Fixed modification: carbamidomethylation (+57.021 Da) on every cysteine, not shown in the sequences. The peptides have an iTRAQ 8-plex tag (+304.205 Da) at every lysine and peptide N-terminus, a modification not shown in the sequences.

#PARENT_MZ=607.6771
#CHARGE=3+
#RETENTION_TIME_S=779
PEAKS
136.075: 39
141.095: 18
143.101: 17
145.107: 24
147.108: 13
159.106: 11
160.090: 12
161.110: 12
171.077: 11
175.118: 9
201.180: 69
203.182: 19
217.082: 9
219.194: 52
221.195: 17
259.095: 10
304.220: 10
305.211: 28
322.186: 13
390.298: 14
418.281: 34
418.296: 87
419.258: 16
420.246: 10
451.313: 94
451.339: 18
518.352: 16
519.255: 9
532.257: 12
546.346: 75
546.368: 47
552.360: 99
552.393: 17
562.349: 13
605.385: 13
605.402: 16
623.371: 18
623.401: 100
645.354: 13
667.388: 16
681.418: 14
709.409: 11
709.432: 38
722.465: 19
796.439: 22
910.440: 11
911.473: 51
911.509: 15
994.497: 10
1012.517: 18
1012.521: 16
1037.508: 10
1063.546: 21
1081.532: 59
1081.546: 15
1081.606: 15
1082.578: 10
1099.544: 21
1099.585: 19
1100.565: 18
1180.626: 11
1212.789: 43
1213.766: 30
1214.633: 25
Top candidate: LQYSDTSVATK (99%)
Theoretical neutral mass: 1820.0141 Da; Explained intensity: 46%; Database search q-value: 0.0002; Measured neutral mass: 1820.009 Da; Stretches of unproven order: none
Ion assignments:
- y1 +K, 451.313
- y2 +T, 552.360
- y3 +A, 623.401
- y4 +V, 722.465
- b1 +L, 418.296
- b2 +Q, 546.346
- b3 +Y, 709.409
- b4 +S, 796.439
- b5 +D, 911.473
- b6 +T, 1012.521
- b7 +S, 1099.544
- y3-18, 605.385
- b6-18, 994.497
- b7-18, 1081.546
- b8-18, 1180.626
- a1, 390.298
- a2, 518.352
- a3, 681.418
- int. DT, 217.082
- imm(Y), 136.075
- intact tag, 305.211

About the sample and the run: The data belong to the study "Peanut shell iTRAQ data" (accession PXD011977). This one is from Arachis hypogaea. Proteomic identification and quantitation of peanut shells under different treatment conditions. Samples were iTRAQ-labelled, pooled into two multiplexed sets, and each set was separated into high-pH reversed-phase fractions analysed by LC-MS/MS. Sample details: run type: fraction series; material: shell; extract: high-pH reversed-phase peptide fraction; itraq channels: mixed treatment conditions. Enzyme: trypsin. Spectra from TripleTOF 5600.